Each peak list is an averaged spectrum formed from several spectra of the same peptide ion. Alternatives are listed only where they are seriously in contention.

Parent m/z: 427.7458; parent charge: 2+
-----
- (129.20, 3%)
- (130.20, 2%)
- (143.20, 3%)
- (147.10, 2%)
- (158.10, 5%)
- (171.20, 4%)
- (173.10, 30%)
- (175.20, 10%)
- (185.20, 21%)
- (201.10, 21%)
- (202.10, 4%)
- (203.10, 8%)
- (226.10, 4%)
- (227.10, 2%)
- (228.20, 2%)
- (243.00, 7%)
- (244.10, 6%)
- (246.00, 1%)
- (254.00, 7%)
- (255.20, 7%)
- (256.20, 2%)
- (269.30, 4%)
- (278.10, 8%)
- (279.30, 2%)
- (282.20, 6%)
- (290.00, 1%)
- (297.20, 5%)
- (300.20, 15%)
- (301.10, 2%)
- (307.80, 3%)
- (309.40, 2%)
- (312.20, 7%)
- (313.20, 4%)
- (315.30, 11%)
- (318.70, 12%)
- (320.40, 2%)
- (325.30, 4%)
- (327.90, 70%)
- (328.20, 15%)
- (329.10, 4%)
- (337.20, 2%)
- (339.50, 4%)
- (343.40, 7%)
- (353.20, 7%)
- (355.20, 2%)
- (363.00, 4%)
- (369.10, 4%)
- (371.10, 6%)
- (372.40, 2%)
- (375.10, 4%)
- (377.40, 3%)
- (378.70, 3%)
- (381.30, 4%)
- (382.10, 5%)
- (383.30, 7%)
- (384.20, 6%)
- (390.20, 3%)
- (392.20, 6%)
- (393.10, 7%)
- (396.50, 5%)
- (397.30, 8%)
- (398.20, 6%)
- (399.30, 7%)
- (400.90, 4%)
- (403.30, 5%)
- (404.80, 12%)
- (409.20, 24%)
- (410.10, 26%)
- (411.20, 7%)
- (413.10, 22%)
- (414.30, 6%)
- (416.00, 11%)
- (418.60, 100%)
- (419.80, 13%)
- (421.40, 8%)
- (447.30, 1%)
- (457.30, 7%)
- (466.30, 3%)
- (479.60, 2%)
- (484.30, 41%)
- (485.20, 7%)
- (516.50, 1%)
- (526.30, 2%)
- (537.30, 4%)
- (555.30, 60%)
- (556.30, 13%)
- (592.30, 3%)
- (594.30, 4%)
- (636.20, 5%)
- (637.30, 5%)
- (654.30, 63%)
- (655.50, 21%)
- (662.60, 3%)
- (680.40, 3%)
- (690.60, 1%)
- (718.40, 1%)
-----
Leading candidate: SIVAATHR (prob. 0.99)
Modified residues: none
Molecular formula: C36H63N13O11
Theoretical neutral mass: 853.4770 Da
Intensity explained: 54%
Backbone bonds with an ion: 6 of 7
Source protein: Probable proteasome subunit beta type-5 (pts1, P30655)
Protein positions: 220-227
Organism: Schizosaccharomyces pombe
Residues whose order the peaks leave open: S1-I2
Fragment assignments:
m/z 158.10: y1-NH3
m/z 173.10: a2
m/z 175.20: y1
m/z 201.10: b2
m/z 282.20: b3-H2O
m/z 300.20: b3
m/z 312.20: y2
m/z 318.70: y6-H2O^2+
m/z 327.90: y6^2+
m/z 353.20: b4-H2O
m/z 413.10: y3
m/z 418.60: p-H2O^2+
m/z 466.30: y4-H2O
m/z 484.30: y4
m/z 485.20: y4 iso1
m/z 537.30: y5-H2O
m/z 555.30: y5
m/z 556.30: y5 iso1
m/z 654.30: y6
m/z 680.40: b7

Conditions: The sample analysed here came from Schizosaccharomyces pombe. Fragmentation | CID. Fragment m/z values are accurate only to about 0.5.